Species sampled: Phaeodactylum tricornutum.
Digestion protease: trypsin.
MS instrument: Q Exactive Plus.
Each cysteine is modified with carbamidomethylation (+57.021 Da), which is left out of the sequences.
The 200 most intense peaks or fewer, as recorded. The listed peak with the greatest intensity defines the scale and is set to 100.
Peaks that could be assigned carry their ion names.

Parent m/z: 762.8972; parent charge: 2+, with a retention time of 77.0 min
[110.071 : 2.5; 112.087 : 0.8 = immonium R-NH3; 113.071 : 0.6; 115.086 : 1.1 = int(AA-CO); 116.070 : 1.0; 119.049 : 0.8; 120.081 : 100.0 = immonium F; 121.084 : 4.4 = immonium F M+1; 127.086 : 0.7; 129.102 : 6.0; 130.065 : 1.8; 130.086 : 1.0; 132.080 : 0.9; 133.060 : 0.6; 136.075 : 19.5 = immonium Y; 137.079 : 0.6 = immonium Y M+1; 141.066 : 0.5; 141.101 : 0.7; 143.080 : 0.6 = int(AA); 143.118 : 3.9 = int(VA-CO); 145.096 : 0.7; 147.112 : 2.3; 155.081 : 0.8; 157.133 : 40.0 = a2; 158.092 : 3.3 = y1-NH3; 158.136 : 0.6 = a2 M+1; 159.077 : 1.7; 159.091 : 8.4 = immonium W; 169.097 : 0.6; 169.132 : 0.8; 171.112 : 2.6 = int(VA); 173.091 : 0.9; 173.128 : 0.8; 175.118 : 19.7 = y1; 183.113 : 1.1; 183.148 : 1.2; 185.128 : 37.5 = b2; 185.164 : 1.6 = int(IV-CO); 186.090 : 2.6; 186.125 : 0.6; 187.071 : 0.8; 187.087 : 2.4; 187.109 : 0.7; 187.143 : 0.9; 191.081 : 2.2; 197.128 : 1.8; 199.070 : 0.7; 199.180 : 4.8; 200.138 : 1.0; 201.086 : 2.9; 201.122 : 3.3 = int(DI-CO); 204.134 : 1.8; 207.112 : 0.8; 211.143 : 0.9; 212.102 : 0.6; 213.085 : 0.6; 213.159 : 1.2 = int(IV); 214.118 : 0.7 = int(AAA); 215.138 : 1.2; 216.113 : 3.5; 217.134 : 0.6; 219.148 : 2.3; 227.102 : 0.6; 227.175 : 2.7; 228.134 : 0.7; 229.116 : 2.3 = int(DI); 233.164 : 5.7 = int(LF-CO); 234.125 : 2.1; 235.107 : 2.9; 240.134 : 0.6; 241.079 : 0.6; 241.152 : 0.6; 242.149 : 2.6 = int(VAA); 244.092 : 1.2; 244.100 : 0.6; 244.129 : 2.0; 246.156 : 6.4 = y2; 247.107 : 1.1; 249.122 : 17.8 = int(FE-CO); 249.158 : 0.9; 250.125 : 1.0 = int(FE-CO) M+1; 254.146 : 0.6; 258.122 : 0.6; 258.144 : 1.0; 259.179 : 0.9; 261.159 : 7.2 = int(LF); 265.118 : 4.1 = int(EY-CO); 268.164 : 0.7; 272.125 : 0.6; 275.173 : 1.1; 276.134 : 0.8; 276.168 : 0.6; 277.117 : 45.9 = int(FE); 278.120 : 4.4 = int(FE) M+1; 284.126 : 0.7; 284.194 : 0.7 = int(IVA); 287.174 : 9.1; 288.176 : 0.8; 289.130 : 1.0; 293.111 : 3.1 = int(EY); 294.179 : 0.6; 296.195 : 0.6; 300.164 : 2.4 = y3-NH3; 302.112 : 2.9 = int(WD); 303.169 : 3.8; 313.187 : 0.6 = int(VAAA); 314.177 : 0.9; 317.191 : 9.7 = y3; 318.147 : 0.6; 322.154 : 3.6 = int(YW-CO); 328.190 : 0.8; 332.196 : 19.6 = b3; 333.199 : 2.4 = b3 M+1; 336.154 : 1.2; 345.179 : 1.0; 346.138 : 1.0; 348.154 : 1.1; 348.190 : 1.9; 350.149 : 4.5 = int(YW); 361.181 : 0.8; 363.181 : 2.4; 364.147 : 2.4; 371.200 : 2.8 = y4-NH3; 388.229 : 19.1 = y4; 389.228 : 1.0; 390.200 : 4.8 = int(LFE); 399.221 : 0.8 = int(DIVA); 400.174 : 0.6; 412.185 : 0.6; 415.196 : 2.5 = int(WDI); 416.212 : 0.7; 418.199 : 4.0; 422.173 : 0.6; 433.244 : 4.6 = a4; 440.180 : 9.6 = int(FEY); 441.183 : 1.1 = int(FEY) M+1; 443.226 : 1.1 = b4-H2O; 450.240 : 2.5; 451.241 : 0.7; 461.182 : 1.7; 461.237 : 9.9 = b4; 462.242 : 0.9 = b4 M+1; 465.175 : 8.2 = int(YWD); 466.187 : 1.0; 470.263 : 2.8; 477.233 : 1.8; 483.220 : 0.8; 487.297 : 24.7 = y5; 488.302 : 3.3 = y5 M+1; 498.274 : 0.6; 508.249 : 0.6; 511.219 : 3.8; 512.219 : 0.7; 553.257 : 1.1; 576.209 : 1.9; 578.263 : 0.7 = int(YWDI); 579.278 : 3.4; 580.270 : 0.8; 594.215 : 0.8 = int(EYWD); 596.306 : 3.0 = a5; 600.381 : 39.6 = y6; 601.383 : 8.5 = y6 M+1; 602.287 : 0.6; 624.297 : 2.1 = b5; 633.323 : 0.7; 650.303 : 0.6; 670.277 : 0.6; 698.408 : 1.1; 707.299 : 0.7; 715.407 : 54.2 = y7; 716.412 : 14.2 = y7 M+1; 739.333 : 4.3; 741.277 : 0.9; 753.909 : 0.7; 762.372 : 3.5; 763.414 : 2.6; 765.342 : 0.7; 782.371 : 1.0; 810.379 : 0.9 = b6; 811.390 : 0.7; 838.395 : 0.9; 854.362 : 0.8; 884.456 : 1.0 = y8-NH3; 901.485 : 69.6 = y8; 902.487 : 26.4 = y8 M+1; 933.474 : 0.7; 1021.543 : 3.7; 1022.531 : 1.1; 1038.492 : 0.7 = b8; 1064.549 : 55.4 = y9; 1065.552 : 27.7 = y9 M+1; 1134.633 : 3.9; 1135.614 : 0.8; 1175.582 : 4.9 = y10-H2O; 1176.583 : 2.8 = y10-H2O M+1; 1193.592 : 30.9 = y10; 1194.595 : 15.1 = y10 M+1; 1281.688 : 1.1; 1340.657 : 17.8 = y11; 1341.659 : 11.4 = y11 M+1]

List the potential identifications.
{"ALFEYWDIVAAAR": 0.99}

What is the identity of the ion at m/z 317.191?
m/z 317.191 corresponds to y3, i.e. the last 3 residues (AAR), charge 1+.